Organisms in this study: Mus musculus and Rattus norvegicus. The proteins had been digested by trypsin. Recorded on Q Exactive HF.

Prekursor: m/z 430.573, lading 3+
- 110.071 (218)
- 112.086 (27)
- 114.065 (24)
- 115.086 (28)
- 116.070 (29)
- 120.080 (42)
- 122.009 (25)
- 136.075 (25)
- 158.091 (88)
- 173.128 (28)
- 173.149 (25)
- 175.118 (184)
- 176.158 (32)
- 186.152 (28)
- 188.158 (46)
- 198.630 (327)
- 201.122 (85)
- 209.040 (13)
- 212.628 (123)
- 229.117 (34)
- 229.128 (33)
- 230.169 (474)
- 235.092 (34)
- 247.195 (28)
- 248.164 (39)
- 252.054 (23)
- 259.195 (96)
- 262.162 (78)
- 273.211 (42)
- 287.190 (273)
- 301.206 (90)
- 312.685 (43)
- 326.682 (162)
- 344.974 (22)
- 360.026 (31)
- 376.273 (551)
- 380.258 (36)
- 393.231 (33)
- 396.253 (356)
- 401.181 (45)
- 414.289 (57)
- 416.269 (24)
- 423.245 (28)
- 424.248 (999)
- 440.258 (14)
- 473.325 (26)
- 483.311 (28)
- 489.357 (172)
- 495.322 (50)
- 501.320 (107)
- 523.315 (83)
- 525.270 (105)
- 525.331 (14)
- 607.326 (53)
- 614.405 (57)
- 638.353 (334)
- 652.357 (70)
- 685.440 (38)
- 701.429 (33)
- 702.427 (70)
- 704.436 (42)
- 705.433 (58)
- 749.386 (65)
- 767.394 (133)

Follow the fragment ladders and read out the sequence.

Taking the precursor at m/z 430.573 with its charge of 3+, we get a neutral mass of 1288.697 Da.

For the y series, read from the C-terminus and start from water plus a proton (19.018):
y1 376.273: +357.255 = K(+229.16)
y2 489.357: +113.084 = L/I
y3 638.353: +148.996 = C(+45.99)
y4 767.394: +129.041 = E
What remains between the final y ion and the whole peptide (MH+)? 522.31 = a gap that fits H + R, after taking off the terminal +229.16 (order open)

b series (read from the N-terminus; start 1.007, a proton):
b1 287.190: +286.183 = G with the terminal +229.16
b2 424.248: +137.058 = H
b3 523.315: +99.067 = V
b4 652.357: +129.042 = E
Step from the last b ion to MH+ less water: 619.34 = an open gap

(tmt)-GHVEC(mmts)LK(tmt), calculated mass 1288.704 Da, is the peptide that was matched. The steps do not tell L from I, so the letters chosen there are not shown by the ladders.

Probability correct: 0.99
Fragment ions: imm. H 110.071, int. VE-CO 201.122, b2^2 212.628, int. VE 229.117, intact tag 230.169, a1 259.195, b3^2 262.162, b1 287.190, b4^2 326.682, y1 376.273, a2 396.253, b5^2 401.181, b2 424.248, y2 489.357, a3 495.322, b3 523.315, y3 638.353, b4 652.357, y4-H2O 749.386, y4 767.394